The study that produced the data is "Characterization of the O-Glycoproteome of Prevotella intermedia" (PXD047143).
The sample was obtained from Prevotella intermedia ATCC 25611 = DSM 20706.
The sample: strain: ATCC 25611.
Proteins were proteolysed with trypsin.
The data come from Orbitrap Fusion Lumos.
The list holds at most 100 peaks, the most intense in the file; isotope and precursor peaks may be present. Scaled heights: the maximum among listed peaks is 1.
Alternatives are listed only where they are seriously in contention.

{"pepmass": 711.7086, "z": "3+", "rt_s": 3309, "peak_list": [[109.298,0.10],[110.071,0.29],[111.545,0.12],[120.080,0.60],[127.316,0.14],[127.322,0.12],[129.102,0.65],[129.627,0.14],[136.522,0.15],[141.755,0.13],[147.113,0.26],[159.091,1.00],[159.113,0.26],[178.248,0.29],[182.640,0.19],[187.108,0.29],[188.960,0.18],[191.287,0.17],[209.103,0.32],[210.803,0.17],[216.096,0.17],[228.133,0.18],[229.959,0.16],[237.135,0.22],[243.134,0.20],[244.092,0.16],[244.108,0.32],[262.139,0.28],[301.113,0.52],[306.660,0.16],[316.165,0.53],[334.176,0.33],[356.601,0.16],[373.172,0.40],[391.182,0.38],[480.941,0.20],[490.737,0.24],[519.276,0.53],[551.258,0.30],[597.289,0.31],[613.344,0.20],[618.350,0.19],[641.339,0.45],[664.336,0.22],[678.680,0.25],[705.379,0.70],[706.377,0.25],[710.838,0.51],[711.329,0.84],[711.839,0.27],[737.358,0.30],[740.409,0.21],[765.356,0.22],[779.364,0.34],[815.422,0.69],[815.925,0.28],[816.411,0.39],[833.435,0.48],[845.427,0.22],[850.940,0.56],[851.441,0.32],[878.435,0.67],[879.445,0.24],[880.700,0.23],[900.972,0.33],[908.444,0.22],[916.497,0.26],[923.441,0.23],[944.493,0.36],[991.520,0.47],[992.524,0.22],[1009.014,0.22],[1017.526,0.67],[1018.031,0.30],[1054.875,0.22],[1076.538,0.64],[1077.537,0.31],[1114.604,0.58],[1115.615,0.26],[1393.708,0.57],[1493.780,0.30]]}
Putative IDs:
1) VSFVAHVGFLGWQSVKEDK 99%
Mods: none
Formula: C100H149N25O27
Error: -0.7 ppm
Backbone bonds with an ion: 17 of 18
Precursor neutral mass: 2132.104 Da
Order taken from the database: G8-F9
Identified fragments: Imm-W (159.091) | y6 (705.379) | y14 2+ (815.422) | y18 2+ (1017.526) | y1-H2O (129.102) | y9 (1076.538) | Imm-F (120.080) | b11 (1114.604) | y12 (1393.708) | y15 2+ (850.940) | y4 (519.276) | b3-H2O (316.165) | y7 (833.435) | b6 (641.339) | y3-H2O (373.172) | y7-NH3 (816.411) | y3 (391.182) | b9 (944.493) | b3 (334.176) | int(GW) (244.108) | y15 2+ iso1 (851.441) | int(AH) (209.103) | y9 iso1 (1077.537) | y18 2+ iso1 (1018.031) | Imm-H (110.071) | b2 (187.108) | y2 (262.139) | y14 2+ iso1 (815.925) | a9 (916.497) | b11 iso1 (1115.615) | y1 (147.113) | a2 (159.113) | y6 iso1 (706.377) | int(HV) (237.135) | y18-NH3 2+ (1009.014) | b7 (740.409) | a6 (613.344) | y5 (618.350) | int(QS) (216.096)